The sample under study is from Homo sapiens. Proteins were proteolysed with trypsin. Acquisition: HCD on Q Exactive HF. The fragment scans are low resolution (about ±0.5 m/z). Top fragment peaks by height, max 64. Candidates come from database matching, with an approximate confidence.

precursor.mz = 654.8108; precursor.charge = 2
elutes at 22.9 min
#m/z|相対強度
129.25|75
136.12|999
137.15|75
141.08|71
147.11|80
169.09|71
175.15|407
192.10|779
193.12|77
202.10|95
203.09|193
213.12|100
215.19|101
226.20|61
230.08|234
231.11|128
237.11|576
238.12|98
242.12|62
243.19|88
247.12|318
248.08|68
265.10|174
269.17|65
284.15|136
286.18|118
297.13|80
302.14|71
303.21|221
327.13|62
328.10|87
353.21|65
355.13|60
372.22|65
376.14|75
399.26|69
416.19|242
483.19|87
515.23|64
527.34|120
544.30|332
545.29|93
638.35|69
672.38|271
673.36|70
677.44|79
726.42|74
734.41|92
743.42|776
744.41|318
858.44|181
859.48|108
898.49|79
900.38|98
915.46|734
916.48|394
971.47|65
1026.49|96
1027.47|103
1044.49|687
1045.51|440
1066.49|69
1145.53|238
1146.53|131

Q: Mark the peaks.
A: 175.15: y1, 237.11: a2, 247.12: b2-H2O, 265.10: b2, 286.18: y2-NH3, 303.21: y2, 372.22: y6(2+), 376.14: b3-H2O, 399.26: y3-NH3, 416.19: y3, 527.34: y4-NH3, 544.30: y4, 545.29: y4 M+1, 672.38: y5, 673.36: y5 M+1, 726.42: y6-NH3, 743.42: y6, 744.41: y6 M+1, 858.44: y7, 859.48: y7 M+1, 898.49: y8-NH3, 915.46: y8, 916.48: y8 M+1, 1026.49: y9-H2O, 1027.47: y9-NH3, 1044.49: y9, 1045.51: y9 M+1, 1145.53: y10, 1146.53: y10 M+1

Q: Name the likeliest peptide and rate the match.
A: YTEGDAQQLQR
ID confidence: 99%

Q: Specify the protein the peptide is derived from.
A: Rap1 GTPase-activating protein 1 (RAP1GAP, P47736), residues 274 to 284.

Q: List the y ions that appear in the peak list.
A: y1, y2, y3, y4, y5, y6, y7, y8, y9 and y10.

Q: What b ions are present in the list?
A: b2.